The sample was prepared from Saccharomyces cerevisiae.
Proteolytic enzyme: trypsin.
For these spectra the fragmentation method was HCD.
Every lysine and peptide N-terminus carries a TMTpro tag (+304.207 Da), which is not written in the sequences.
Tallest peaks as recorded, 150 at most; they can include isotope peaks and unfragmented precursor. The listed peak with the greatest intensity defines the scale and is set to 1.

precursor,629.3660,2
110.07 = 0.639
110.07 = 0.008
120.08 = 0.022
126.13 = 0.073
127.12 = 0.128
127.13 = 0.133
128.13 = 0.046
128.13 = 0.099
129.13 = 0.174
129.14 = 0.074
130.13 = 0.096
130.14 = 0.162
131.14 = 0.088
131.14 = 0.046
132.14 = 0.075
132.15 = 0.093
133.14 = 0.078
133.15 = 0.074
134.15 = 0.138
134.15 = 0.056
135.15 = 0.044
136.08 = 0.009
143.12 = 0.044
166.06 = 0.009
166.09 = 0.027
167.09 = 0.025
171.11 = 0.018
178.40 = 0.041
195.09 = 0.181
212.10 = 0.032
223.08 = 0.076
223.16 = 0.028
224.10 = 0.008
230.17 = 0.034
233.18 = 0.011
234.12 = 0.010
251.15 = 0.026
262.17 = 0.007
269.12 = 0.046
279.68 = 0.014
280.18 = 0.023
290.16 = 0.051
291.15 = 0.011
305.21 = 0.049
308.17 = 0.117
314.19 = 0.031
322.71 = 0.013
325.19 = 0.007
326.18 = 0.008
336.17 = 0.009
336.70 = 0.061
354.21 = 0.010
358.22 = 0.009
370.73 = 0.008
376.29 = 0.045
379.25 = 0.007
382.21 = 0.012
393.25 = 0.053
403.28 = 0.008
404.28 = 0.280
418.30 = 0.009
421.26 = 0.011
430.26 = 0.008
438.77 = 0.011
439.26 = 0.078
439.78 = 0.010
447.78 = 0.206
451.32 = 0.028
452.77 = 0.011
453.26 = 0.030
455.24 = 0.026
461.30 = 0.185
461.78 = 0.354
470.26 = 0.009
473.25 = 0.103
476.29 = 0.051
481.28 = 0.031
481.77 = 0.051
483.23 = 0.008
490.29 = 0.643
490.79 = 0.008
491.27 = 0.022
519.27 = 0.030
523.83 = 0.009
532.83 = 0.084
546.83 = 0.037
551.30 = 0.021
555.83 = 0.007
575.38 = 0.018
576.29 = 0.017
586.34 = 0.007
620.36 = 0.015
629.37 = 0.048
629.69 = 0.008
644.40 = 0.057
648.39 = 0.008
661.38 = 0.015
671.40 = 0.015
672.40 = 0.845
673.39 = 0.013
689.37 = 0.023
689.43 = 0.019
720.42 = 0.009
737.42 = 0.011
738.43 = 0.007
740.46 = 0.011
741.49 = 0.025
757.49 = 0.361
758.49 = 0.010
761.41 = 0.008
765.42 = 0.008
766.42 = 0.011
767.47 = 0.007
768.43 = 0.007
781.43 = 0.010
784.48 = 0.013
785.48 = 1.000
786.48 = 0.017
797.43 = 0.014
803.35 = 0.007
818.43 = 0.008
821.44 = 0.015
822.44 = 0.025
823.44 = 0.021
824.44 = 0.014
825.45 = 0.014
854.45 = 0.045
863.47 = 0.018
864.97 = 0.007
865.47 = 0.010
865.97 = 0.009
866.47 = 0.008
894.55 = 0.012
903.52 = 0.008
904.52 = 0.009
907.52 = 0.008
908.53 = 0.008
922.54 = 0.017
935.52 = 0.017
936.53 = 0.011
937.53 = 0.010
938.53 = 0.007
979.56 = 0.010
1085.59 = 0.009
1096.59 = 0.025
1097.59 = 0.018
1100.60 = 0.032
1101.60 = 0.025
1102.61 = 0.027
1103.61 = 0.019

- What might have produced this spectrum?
  1) VGPNLHGIF: confident

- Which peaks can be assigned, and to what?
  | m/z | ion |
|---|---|
| 110.07 | imm(H) |
| 120.08 | imm(F) |
| 126.13 | reporter |
| 127.12 | reporter |
| 127.13 | reporter |
| 128.13 | reporter |
| 128.13 | reporter |
| 129.13 | reporter |
| 129.14 | reporter |
| 130.13 | reporter |
| 130.14 | reporter |
| 131.14 | reporter |
| 131.14 | reporter |
| 132.14 | reporter |
| 132.15 | reporter |
| 133.14 | reporter |
| 133.15 | reporter |
| 134.15 | reporter |
| 134.15 | reporter |
| 135.15 | reporter |
| 143.12 | internal GI-CO |
| 166.09 | y1 |
| 167.09 | internal HG-CO |
| 171.11 | internal GI |
| 195.09 | internal HG |
| 212.10 | internal PN |
| 223.16 | internal LH-CO |
| 251.15 | internal LH |
| 269.12 | internal GPN |
| 305.21 | tag ion |
| 308.17 | internal LHG |
| 325.19 | internal PNL |
| 376.29 | a1 |
| 382.21 | internal GPNL |
| 404.28 | b1 |
| 421.26 | internal LHGI |
| 452.77 | b6-H2O^2 |
| 453.26 | b6-NH3^2 |
| 455.24 | y4-H2O |
| 461.30 | b2 |
| 461.78 | b6^2 |
| 473.25 | y4 |
| 481.28 | b7-H2O^2 |
| 481.77 | b7-NH3^2 |
| 490.29 | b7^2 |
| 490.79 | b7^2 13C |
| 519.27 | internal PNLHG |
| 546.83 | b8^2 |
| 586.34 | y5 |
| 620.36 | parent-H2O^2 |
| 629.37 | parent^2 |
| 644.40 | a4 |
| 672.40 | b4 |
| 757.49 | a5 |
| 758.49 | a5 13C |
| 767.47 | b5-H2O |
| 785.48 | b5 |
| 786.48 | b5 13C |
| 797.43 | y7 |
| 854.45 | y8 |
| 894.55 | a6 |
| 922.54 | b6 |
| 979.56 | b7 |

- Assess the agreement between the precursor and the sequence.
  The calculated m/z is 629.3674, so the error is -2.2 ppm.

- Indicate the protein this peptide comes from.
  Cytochrome c isoform 2 (CYC7, P00045), residues 38 to 46; number of other genes with the same peptide: 1.

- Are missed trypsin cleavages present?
  Zero missed sites.